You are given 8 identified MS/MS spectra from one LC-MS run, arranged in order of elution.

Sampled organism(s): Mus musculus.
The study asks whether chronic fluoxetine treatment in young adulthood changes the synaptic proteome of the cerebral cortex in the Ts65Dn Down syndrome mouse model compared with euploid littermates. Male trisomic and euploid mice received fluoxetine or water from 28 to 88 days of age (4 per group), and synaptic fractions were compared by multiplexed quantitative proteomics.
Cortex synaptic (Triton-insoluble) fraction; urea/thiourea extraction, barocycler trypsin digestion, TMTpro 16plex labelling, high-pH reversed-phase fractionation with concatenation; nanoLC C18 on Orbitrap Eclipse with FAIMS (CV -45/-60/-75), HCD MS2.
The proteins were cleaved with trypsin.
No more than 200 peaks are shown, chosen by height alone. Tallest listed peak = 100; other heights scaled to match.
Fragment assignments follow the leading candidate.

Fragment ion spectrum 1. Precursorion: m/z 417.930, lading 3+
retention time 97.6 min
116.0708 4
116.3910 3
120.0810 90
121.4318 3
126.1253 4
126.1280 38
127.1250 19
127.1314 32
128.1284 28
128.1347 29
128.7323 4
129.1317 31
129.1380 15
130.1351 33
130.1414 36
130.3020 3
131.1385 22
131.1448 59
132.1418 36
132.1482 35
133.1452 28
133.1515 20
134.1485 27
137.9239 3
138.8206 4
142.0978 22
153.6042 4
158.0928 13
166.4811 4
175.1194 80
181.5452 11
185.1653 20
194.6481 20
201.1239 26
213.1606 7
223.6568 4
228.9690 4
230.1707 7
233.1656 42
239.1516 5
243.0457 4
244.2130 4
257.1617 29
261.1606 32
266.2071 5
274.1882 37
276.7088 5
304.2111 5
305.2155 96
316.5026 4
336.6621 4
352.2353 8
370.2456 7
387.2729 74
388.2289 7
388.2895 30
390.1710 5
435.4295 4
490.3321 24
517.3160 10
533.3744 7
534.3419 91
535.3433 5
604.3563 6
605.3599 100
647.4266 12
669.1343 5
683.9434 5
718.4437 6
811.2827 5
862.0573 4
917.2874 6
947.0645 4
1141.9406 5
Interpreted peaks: 605.3599 = b3+; 305.2155 = whole tag; 534.3419 = y4+; 120.0810 = immonium F; 175.1194 = y1+; 387.2729 = y3+; 131.1448 = reporter ion; 233.1656 = internal IF-CO; 126.1280 = reporter ion; 274.1882 = y2+; 132.1418 = reporter ion; 130.1414 = reporter ion; 132.1482 = reporter ion; 130.1351 = reporter ion; 261.1606 = internal IF; 127.1314 = reporter ion; 129.1317 = reporter ion; 257.1617 = y2-NH3+; 128.1347 = reporter ion; 133.1452 = reporter ion; 128.1284 = reporter ion; 134.1485 = reporter ion; 490.3321 = b2+; 131.1385 = reporter ion; 185.1653 = internal LV-CO; 133.1515 = reporter ion; 127.1250 = reporter ion; 129.1380 = reporter ion; 158.0928 = y1-NH3+; 647.4266 = y5+; 517.3160 = y4-NH3+; 213.1606 = internal LV; 370.2456 = y3-NH3+; 718.4437 = b4+; 535.3433 = y4+ iso1; 126.1253 = reporter ion
Peptide candidates: {"K(tmtpro)GDIFLVR": 0.85, "(tmtpro)-KGDIFLVR": 0.10}

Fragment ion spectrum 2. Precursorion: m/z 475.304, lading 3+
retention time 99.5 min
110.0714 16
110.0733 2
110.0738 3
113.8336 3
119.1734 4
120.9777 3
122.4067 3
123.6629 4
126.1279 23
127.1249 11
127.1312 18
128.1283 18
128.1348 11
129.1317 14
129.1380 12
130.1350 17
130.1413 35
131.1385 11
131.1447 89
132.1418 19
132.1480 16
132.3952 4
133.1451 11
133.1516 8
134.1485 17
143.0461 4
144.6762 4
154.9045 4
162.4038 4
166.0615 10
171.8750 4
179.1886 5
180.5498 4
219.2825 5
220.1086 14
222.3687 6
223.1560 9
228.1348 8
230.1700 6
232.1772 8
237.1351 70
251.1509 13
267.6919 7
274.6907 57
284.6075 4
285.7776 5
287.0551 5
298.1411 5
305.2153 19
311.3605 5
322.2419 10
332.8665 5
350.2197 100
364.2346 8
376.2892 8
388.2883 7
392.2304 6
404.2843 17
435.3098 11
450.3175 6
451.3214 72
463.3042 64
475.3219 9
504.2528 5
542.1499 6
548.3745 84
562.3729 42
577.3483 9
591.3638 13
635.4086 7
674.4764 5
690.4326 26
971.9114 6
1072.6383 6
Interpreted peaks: 350.2197 = b3+; 131.1447 = reporter ion; 548.3745 = y2+; 451.3214 = y1+; 237.1351 = b2+; 463.3042 = b4+; 274.6907 = y2++; 562.3729 = b5+; 130.1413 = reporter ion; 690.4326 = b6+; 126.1279 = reporter ion; 132.1418 = reporter ion; 305.2153 = whole tag; 127.1312 = reporter ion; 128.1283 = reporter ion; 134.1485 = reporter ion; 130.1350 = reporter ion; 132.1480 = reporter ion; 110.0714 = immonium H; 129.1317 = reporter ion; 251.1509 = internal HL; 129.1380 = reporter ion; 127.1249 = reporter ion; 435.3098 = a4+; 131.1385 = reporter ion; 128.1348 = reporter ion; 133.1451 = reporter ion; 223.1560 = internal HL-CO; 228.1348 = internal VQ; 364.2346 = internal HLI; 133.1516 = reporter ion; 635.4086 = y3+
Peptide candidates: {"VHLIVQVSPK(tmtpro)": 0.99}

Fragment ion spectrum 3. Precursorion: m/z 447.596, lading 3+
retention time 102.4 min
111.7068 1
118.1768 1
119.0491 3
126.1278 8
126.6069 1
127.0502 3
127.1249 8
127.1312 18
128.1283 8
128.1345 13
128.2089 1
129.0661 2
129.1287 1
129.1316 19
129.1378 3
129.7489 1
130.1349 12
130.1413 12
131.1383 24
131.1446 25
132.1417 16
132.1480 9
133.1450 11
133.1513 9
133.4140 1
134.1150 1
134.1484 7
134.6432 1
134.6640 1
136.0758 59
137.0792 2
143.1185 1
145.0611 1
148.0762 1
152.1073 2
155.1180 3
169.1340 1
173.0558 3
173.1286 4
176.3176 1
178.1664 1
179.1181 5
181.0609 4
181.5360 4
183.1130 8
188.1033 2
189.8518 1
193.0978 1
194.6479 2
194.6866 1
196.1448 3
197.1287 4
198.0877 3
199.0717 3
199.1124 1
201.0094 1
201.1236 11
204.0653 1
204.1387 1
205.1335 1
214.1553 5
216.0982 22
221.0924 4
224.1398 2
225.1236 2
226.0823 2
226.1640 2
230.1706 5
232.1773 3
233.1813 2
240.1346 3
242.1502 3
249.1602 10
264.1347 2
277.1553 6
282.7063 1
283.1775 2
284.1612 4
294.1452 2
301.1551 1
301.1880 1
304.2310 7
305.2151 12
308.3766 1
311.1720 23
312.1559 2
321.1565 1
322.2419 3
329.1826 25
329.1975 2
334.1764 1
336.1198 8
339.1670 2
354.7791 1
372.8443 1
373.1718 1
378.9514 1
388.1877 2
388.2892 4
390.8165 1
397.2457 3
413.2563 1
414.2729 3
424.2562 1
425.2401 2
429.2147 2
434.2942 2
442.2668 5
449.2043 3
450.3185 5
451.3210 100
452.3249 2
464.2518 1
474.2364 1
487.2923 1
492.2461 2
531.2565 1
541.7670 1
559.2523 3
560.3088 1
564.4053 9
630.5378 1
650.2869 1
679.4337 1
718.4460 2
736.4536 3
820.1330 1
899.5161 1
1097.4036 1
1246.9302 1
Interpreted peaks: 451.3210 = y1+; 136.0758 = immonium Y; 329.1826 = b3+; 131.1446 = reporter ion; 131.1383 = reporter ion; 311.1720 = b3-H2O+; 216.0982 = internal SQ; 129.1316 = reporter ion; 127.1312 = reporter ion; 132.1417 = reporter ion; 128.1345 = reporter ion; 305.2151 = whole tag; 130.1349 = reporter ion; 130.1413 = reporter ion; 201.1236 = b2+; 133.1450 = reporter ion; 249.1602 = internal LY-CO; 133.1513 = reporter ion; 132.1480 = reporter ion; 564.4053 = y2+; 183.1130 = b2-H2O+; 126.1278 = reporter ion; 127.1249 = reporter ion; 336.1198 = internal YGD; 128.1283 = reporter ion; 134.1484 = reporter ion; 277.1553 = internal LY; 214.1553 = internal QL-CO; 442.2668 = b4+; 221.0924 = internal YG; 173.1286 = a2+; 242.1502 = internal QL; 129.1378 = reporter ion; 449.2043 = internal LYGD; 198.0877 = internal SQ-H2O; 173.0558 = internal GD; 736.4536 = y4+; 414.2729 = a4+; 434.2942 = y1-NH3+; 312.1559 = b3-NH3+; 718.4460 = y4-H2O+; 452.3249 = y1+ iso1; 226.1640 = y1++; 188.1033 = internal SQ-CO; 492.2461 = internal SQLY; 137.0792 = immonium Y iso1; 425.2401 = b4-NH3+; 899.5161 = y5+; 334.1764 = internal LYG; 424.2562 = b4-H2O+; 129.1287 = reporter ion; 282.7063 = y2++; 679.4337 = y3+; 193.0978 = internal YG-CO; 301.1880 = a3+; 145.0611 = internal GD-CO
Peptide candidates: {"ISQLYGDLK(tmtpro)": 0.99}

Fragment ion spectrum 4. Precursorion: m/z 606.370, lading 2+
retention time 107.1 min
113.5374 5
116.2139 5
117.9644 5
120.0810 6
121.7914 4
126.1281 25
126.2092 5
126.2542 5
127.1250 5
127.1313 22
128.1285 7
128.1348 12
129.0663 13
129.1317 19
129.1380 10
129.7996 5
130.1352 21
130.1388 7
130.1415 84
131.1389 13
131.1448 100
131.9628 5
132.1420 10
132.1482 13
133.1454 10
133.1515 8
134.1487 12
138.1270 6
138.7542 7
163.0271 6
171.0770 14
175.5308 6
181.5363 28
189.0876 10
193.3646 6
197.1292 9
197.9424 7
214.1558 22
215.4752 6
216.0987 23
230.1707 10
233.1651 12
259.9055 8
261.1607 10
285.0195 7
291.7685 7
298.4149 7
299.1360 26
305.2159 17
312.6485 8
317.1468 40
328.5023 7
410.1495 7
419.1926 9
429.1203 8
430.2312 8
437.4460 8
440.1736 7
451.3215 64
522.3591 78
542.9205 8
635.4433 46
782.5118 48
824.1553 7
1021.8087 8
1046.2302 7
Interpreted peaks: 131.1448 = reporter ion; 130.1415 = reporter ion; 522.3591 = y2+; 451.3215 = y1+; 782.5118 = y4+; 635.4433 = y3+; 317.1468 = b3+; 299.1360 = b3-H2O+; 126.1281 = reporter ion; 216.0987 = internal SQ; 127.1313 = reporter ion; 130.1352 = reporter ion; 129.1317 = reporter ion; 305.2159 = whole tag; 171.0770 = b2-H2O+; 131.1389 = reporter ion; 132.1482 = reporter ion; 134.1487 = reporter ion; 233.1651 = internal IF-CO; 128.1348 = reporter ion; 261.1607 = internal IF; 132.1420 = reporter ion; 189.0876 = b2+; 133.1454 = reporter ion; 129.1380 = reporter ion; 430.2312 = b4+; 133.1515 = reporter ion; 128.1285 = reporter ion; 130.1388 = reporter ion; 120.0810 = immonium F; 127.1250 = reporter ion
Peptide candidates: {"TSQIFLAK(tmtpro)": 0.99}

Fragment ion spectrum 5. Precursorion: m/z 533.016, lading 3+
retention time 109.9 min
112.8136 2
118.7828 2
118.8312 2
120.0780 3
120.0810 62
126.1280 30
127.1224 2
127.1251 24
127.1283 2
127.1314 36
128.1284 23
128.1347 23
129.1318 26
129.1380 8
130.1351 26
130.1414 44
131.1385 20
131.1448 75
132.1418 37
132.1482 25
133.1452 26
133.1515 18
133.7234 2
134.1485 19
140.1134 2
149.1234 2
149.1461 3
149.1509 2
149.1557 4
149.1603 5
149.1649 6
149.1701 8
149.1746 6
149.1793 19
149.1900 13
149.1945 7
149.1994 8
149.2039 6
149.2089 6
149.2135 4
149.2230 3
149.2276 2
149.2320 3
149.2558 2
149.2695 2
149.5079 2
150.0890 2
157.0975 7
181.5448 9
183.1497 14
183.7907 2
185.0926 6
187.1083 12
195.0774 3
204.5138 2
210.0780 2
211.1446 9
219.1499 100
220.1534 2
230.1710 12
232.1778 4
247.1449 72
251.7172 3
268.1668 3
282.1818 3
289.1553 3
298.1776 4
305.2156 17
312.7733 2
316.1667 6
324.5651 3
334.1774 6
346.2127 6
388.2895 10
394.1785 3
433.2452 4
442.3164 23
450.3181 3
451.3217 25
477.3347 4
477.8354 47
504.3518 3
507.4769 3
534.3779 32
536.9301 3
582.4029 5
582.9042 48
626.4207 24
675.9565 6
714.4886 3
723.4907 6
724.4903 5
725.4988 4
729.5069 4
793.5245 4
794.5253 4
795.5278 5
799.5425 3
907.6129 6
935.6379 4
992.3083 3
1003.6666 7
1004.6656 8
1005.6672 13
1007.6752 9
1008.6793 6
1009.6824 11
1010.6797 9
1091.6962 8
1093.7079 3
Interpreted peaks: 219.1499 = a2+; 131.1448 = reporter ion; 247.1449 = b2+; 120.0810 = immonium F; 582.9042 = y5++; 477.8354 = y3++; 130.1414 = reporter ion; 132.1418 = reporter ion; 127.1314 = reporter ion; 126.1280 = reporter ion; 129.1318 = reporter ion; 133.1452 = reporter ion; 130.1351 = reporter ion; 132.1482 = reporter ion; 451.3217 = y1+; 626.4207 = y6++; 127.1251 = reporter ion; 128.1284 = reporter ion; 128.1347 = reporter ion; 442.3164 = y2++; 131.1385 = reporter ion; 134.1485 = reporter ion; 133.1515 = reporter ion; 305.2156 = whole tag; 183.1497 = internal PL-CO; 187.1083 = internal VS; 211.1446 = internal PL; 129.1380 = reporter ion; 157.0975 = internal SP-CO; 675.9565 = y7++; 316.1667 = internal FVS-H2O; 334.1774 = internal FVS; 185.0926 = internal SP; 346.2127 = b3+; 433.2452 = b4+; 298.1776 = internal SPL; 714.4886 = internal PLAK(tmtpro); 282.1818 = internal PLA; 504.3518 = internal AK(tmtpro); 127.1283 = reporter ion; 220.1534 = a2+ iso1; 127.1224 = reporter ion
Peptide candidates: {"VFVSPLAK(tmtpro)K(tmtpro)": 0.99}

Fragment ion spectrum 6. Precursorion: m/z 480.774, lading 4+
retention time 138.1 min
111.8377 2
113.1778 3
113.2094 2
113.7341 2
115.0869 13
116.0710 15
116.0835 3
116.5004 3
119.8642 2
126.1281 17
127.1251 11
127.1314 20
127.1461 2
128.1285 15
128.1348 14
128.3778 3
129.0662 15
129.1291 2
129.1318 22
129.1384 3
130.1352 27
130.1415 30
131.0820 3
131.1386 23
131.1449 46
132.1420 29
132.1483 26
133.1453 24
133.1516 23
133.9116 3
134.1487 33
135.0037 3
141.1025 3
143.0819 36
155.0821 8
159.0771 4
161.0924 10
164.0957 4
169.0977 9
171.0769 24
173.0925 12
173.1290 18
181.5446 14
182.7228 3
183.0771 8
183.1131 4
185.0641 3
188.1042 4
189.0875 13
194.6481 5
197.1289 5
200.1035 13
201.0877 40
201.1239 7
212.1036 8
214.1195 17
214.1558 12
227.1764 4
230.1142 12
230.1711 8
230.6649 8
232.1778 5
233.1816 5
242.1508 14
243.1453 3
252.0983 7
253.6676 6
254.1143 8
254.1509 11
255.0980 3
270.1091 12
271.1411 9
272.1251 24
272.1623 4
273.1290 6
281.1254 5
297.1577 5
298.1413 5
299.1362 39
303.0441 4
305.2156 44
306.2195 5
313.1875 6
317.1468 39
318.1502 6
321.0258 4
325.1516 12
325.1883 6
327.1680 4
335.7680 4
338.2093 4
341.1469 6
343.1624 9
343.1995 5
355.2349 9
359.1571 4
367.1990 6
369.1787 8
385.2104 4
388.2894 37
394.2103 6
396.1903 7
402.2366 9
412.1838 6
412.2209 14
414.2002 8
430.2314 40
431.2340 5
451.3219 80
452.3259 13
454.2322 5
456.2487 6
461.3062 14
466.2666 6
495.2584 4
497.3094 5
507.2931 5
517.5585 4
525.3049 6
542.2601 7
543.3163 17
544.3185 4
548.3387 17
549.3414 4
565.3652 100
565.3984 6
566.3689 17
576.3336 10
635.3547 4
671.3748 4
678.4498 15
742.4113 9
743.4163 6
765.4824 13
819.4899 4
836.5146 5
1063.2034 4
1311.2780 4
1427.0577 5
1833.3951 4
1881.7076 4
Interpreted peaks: 565.3652 = y2+; 451.3219 = y1+; 131.1449 = reporter ion; 305.2156 = whole tag; 430.2314 = b4+; 299.1362 = b3-H2O+; 317.1468 = b3+; 134.1487 = reporter ion; 130.1415 = reporter ion; 132.1420 = reporter ion; 130.1352 = reporter ion; 132.1483 = reporter ion; 171.0769 = b2-H2O+; 133.1453 = reporter ion; 272.1251 = internal AAE; 133.1516 = reporter ion; 131.1386 = reporter ion; 129.1318 = reporter ion; 127.1314 = reporter ion; 126.1281 = reporter ion; 566.3689 = y2+ iso1; 543.3163 = b5+; 214.1195 = internal AAA; 548.3387 = y2-NH3+; 128.1285 = reporter ion; 678.4498 = y3+; 412.2209 = b4-H2O+; 128.1348 = reporter ion; 765.4824 = y4+; 452.3259 = y1+ iso1; 189.0875 = b2+; 127.1251 = reporter ion; 254.1509 = internal ASL-H2O; 161.0924 = a2+; 343.1624 = internal AAAE; 402.2366 = a4+; 355.2349 = internal QLL; 271.1411 = internal QAA; 742.4113 = b7+; 254.1143 = internal AAE-H2O; 525.3049 = b5-H2O+; 325.1883 = internal TQL-H2O; 318.1502 = b3+ iso1; 273.1290 = internal AAE iso1; 743.4163 = b7+ iso1; 313.1875 = internal LQA; 836.5146 = y5+; 431.2340 = b4+ iso1; 343.1995 = internal TQL; 306.2195 = whole tag iso1; 544.3185 = b5+ iso1; 359.1571 = internal AEAS; 819.4899 = y5-NH3+; 549.3414 = y2-NH3+ iso1; 272.1623 = internal ASL; 671.3748 = b6+; 129.1384 = reporter ion; 129.1291 = reporter ion
Peptide candidates: {"STQLLQAAAAEASLNK(tmtpro)": 0.99}

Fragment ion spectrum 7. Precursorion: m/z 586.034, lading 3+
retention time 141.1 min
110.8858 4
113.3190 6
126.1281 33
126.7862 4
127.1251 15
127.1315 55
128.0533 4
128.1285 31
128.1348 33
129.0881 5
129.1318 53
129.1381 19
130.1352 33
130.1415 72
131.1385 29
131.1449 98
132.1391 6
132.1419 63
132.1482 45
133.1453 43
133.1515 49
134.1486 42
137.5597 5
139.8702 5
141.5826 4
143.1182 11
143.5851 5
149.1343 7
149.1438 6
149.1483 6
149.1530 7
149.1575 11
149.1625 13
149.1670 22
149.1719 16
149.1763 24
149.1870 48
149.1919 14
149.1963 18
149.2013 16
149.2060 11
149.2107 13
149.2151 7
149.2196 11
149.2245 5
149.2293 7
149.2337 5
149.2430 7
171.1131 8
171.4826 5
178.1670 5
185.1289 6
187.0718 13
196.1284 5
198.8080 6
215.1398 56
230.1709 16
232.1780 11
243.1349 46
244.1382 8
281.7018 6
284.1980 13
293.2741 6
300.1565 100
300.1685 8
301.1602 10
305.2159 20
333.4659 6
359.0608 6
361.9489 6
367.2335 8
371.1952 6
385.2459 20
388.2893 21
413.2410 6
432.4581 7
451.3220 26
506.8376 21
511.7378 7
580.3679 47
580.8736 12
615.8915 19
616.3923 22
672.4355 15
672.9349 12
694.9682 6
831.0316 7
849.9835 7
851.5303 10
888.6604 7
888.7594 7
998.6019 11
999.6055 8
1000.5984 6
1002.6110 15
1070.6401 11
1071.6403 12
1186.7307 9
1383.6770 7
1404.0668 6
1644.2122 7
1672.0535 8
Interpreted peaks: 300.1565 = b3+; 131.1449 = reporter ion; 130.1415 = reporter ion; 132.1419 = reporter ion; 215.1398 = a2+; 127.1315 = reporter ion; 129.1318 = reporter ion; 133.1515 = reporter ion; 580.3679 = y2+; 243.1349 = b2+; 132.1482 = reporter ion; 133.1453 = reporter ion; 134.1486 = reporter ion; 126.1281 = reporter ion; 130.1352 = reporter ion; 128.1348 = reporter ion; 128.1285 = reporter ion; 131.1385 = reporter ion; 451.3220 = y1+; 616.3923 = y5++ iso1; 506.8376 = y3++; 305.2159 = whole tag; 385.2459 = a4+; 129.1381 = reporter ion; 615.8915 = y5++; 127.1251 = reporter ion; 672.4355 = y6++; 284.1980 = internal GLL; 672.9349 = y6++ iso1; 301.1602 = b3+ iso1; 244.1382 = b2+ iso1; 413.2410 = b4+; 132.1391 = reporter ion
Peptide candidates: {"LEGLLAFK(tmtpro)EK(tmtpro)": 0.99}

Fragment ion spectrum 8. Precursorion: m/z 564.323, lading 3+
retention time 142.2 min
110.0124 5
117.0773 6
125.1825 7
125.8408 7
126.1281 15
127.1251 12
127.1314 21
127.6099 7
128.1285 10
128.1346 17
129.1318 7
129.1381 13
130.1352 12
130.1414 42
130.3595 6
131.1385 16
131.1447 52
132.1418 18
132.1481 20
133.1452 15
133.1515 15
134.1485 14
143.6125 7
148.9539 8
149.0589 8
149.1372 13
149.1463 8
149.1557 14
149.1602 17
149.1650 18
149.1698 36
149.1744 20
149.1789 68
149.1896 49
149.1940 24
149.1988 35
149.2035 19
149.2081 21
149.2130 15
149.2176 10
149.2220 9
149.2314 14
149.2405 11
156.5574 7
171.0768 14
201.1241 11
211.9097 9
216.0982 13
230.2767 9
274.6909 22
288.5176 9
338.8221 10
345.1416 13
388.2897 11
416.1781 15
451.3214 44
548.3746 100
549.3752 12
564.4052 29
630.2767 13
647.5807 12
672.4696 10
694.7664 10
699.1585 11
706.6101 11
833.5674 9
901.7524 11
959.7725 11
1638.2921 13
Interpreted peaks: 548.3746 = y2+; 131.1447 = reporter ion; 451.3214 = y1+; 130.1414 = reporter ion; 274.6909 = y2++; 127.1314 = reporter ion; 132.1481 = reporter ion; 132.1418 = reporter ion; 128.1346 = reporter ion; 131.1385 = reporter ion; 416.1781 = b4+; 133.1452 = reporter ion; 126.1281 = reporter ion; 133.1515 = reporter ion; 134.1485 = reporter ion; 129.1381 = reporter ion; 216.0982 = b2+; 630.2767 = b6+; 345.1416 = b3+; 130.1352 = reporter ion; 549.3752 = y2+ iso1; 127.1251 = reporter ion; 128.1285 = reporter ion; 129.1318 = reporter ion
Peptide candidates: {"NTEAVDLVTSLPK(tmtpro)": 0.99}